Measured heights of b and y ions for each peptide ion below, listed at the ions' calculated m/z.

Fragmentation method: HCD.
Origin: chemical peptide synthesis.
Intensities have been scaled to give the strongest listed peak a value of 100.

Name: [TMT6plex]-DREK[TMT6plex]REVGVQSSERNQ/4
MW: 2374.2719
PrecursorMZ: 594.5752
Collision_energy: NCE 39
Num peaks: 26
147.08 31 y1
261.12 18 y2
345.20 100 b1
381.90 22 b5+++
417.22 29 y3
424.92 10 b6+++
476.95 25 b8+++
494.30 10 b4++
501.30 13 b2
509.97 16 b9+++
546.26 21 y4
552.66 41 b10+++
582.65 19 y13+++
610.68 15 b12+++
625.67 19 y14+++
630.34 10 b3
633.30 44 y5
653.69 51 b13+++
677.70 54 y15+++
714.92 10 b8++
720.33 97 y6
848.39 37 y7
873.48 10 y13++
980.04 9 b13++
1004.48 12 y9
1103.54 13 y10

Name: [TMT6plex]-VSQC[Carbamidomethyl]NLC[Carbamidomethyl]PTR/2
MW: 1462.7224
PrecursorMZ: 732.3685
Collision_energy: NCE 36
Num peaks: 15
175.12 32 y1
329.24 42 b1
373.22 27 y3
416.27 14 b2
533.25 14 y4
544.33 13 b3
646.33 11 y5
704.36 11 b4
818.40 44 b5
920.41 20 y7
931.49 43 b6
1048.47 12 y8
1091.52 50 b7
1135.50 100 y9
1289.62 12 b9

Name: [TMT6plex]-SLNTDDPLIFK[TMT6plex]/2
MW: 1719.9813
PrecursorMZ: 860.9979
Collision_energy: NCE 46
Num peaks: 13
317.20 100 b1
376.28 58 y1
430.29 33 b2
523.34 48 y2
544.33 32 b3
636.43 14 y3
645.38 7 b4
749.51 3 y4
760.40 28 b5
846.57 16 y5
875.43 50 b6
972.48 5 b7
1085.57 4 b8

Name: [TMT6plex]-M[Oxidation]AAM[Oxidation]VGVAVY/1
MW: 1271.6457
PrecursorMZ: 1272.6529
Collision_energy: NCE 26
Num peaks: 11
377.21 10 b1
448.24 12 b2
519.28 22 b3
607.34 1 y6
666.32 30 b4
754.38 1 y7
765.38 51 b5
822.41 23 b6
921.47 81 b7
992.51 69 b8
1091.58 100 b9

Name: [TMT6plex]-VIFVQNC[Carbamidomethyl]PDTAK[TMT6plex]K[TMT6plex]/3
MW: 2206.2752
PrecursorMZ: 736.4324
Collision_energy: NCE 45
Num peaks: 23
329.24 100 b1
367.27 1 y2++
376.28 34 y1
402.79 2 y3++
442.32 86 b2
453.31 16 y4++
510.83 1 y5++
559.35 7 y6++
589.39 89 b3
639.37 2 y7++
688.46 30 b4
696.39 1 y8++
733.53 10 y2
804.57 6 y3
816.52 13 b5
905.62 11 y4
930.56 6 b6
1020.65 3 y5
1090.59 1 b7
1117.70 13 y6
1277.73 2 y7
1302.67 1 b9
1391.77 2 y8

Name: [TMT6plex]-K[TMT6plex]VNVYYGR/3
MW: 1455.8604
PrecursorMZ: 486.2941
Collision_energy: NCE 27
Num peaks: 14
175.12 64 y1
232.14 4 y2
294.22 36 b1++
343.75 37 b2++
395.20 9 y3
400.77 52 b3++
450.31 75 b4++
531.84 100 b5++
558.27 22 y4
613.37 46 b6++
641.88 73 b7++
657.34 16 y5
771.38 18 y6
870.45 13 y7

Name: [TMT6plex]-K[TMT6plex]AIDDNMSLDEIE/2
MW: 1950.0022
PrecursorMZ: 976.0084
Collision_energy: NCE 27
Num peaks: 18
148.06 1 y1
261.14 4 y2
558.33 3 b6++
587.43 3 b1
623.85 8 b7++
658.47 1 b2
667.36 15 b8++
723.90 12 b9++
771.55 2 b3
781.42 54 b10++
845.94 100 b11++
886.58 4 b4
902.48 39 b12++
1001.60 5 b5
1115.65 1 b6
1246.69 2 b7
1333.72 2 b8
1446.80 1 b9

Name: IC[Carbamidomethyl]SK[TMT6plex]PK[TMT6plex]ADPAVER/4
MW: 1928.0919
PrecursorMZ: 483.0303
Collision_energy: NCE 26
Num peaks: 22
175.12 6 y1
274.12 11 b2
286.16 10 y5++
304.16 6 y2
359.71 25 b4++
361.15 1 b3
391.58 2 b6+++
403.23 3 y3
404.57 3 y9+++
408.24 1 b5++
415.26 3 b7+++
453.60 11 b8+++
523.66 6 y10+++
552.67 57 y11+++
557.82 4 y8++
571.32 34 y5
606.01 33 y12+++
606.35 100 y9++
679.90 9 b8++
686.35 4 y6
718.41 2 b4
757.38 3 y7

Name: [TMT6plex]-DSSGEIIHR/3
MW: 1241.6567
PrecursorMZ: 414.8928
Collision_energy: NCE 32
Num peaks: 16
156.59 5 y2++
175.12 32 y1
213.13 6 y3++
269.68 4 y4++
312.18 47 y2
345.20 9 b1
425.26 77 y3
432.23 16 b2
519.26 21 b3
538.35 34 y4
576.28 61 b4
667.39 7 y5
705.33 100 b5
724.41 6 y6
818.41 15 b6
931.49 1 b7

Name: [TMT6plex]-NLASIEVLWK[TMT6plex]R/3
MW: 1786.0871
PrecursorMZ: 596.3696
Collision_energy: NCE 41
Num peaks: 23
175.12 100 y1
344.21 44 b1
359.73 7 y3++
457.30 34 b2
465.81 58 y5++
528.33 43 b3
532.38 6 y2
615.37 75 b4
630.39 16 y8++
665.91 24 y9++
718.46 16 y3
722.45 23 y10++
728.45 51 b5
806.99 22 b10++
831.54 16 y4
857.49 81 b6
930.61 12 y5
956.56 35 b7
1059.65 24 y6
1069.65 17 b8
1172.74 15 y7
1259.77 19 y8
1330.80 14 y9

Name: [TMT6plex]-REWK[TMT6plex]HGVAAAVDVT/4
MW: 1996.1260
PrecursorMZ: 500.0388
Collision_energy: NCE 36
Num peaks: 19
110.07 3 H immonium
120.07 17 y1
219.13 2 y2
418.25 3 b6+++
451.27 6 b7+++
474.95 13 b8+++
498.63 30 b9+++
522.31 42 b10+++
529.83 1 b4++
555.33 8 b11+++
593.67 100 b12+++
598.36 3 b5++
626.87 2 b6++
676.40 2 b7++
711.92 4 b8++
747.44 8 b9++
782.96 12 b10++
832.49 2 b11++
890.01 16 b12++

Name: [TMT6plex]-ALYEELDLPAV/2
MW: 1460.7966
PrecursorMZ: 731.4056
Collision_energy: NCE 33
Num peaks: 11
189.12 6 y2
286.18 94 y3
301.21 3 b1
399.26 4 y4
414.29 8 b2
577.35 11 b3
706.40 16 b4
835.44 28 b5
948.52 7 b6
1063.55 100 b7
1176.64 35 b8